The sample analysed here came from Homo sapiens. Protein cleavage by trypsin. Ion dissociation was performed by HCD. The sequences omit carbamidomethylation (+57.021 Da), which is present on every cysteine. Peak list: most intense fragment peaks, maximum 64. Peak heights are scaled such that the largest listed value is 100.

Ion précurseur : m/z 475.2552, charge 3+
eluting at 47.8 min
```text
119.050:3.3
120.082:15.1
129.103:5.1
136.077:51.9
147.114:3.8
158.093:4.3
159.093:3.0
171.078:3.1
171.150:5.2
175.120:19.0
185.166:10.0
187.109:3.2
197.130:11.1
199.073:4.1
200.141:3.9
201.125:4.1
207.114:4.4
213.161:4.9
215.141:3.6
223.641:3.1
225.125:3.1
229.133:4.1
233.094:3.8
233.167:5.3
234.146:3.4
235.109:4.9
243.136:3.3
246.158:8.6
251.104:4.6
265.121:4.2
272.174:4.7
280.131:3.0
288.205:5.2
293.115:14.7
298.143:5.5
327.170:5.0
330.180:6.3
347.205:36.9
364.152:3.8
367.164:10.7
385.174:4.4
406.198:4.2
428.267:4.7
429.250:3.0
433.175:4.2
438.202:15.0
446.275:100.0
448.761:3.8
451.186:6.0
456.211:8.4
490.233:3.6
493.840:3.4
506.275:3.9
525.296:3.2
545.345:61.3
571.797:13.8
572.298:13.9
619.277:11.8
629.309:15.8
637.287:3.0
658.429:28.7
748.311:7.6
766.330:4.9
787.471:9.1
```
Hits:
* ESVSAYELVVTAR | 0.99
Modifications: none
Chemical formula: C62H102N16O22
Monoisotopic mass: 1422.7355 Da
Precursor mass error: +5.8 ppm
Intensity explained: 71%
Ion assignments: 136.08 immonium Y | 158.09 y1-17 | 175.12 y1 | 185.17 int(LV-28) | 187.11 int(SV) | 199.07 b2-18 | 201.13 int(VT) | 207.11 int(AY-28) | 213.16 int(LV) | 215.14 int(EL-28) | 223.64 y4(2+) | 225.13 int(EL-18) | 229.13 y2-17 | 235.11 int(AY) | 243.14 int(EL) | 246.16 y2 | 265.12 int(YE-28) | 293.12 int(YE) | 298.14 b3-18 | 330.18 y3-17 | 347.21 y3 | 364.15 int(AYE) | 385.17 b4-18 | 406.20 int(YEL) | 428.27 y4-18 | 429.25 y4-17 | 446.28 y4 | 451.19 int(SAYE) | 456.21 b5-18 | 545.35 y5 | 619.28 b6-18 | 637.29 b6 | 658.43 y6 | 766.33 b7 | 787.47 y7